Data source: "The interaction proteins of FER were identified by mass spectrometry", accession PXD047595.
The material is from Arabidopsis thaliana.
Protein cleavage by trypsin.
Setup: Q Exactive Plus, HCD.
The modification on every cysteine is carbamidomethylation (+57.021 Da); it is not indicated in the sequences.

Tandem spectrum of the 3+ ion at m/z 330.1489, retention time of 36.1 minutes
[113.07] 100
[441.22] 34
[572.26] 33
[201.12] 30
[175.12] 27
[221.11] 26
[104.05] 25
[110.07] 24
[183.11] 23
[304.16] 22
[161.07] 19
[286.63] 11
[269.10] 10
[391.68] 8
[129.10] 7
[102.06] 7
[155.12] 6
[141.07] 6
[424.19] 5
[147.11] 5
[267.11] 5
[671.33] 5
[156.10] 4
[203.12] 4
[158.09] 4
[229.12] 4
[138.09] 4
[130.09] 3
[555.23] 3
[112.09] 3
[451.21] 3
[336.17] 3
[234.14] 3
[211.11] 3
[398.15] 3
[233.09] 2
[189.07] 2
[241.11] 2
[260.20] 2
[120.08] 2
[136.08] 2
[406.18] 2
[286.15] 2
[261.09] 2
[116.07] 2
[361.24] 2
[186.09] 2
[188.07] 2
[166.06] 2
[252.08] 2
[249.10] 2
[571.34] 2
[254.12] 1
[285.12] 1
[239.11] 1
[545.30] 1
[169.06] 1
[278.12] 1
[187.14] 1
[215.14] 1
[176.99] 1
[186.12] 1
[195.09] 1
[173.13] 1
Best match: GMEVMHER
Reliability: very strong, 99%
Modifications: none
Mass error: -1.8 ppm
Intensity explained: 62%
Bond coverage: 6 of 7
Protein match: Photosystem II protein D1 (psbA, P83755)
Protein positions: 327-334
Observed mass: 987.425 Da
Order not fixed by the main ion series: G1-M2
Fragment matches: 441.22 = y3; 572.26 = y4; 201.12 = internal EV-CO; 175.12 = y1; 221.11 = y3^2; 104.05 = immonium M; 110.07 = immonium H; 304.16 = y2; 161.07 = a2; 286.63 = y4^2; 269.10 = internal MH; 391.68 = y6-H2O^2; 102.06 = immonium E; 424.19 = y3-NH3; 267.11 = internal HE; 671.33 = y5; 158.09 = y1-NH3; 229.12 = internal EV; 555.23 = y4-NH3; 112.09 = immonium R-NH3; 336.17 = y5^2; 211.11 = internal EV-H2O; 398.15 = internal MHE; 233.09 = internal ME-CO; 189.07 = b2; 241.11 = internal MH-CO; 286.15 = y2-H2O; 261.09 = internal ME; 249.10 = internal HE-H2O; 239.11 = internal HE-CO; 278.12 = y4-NH3^2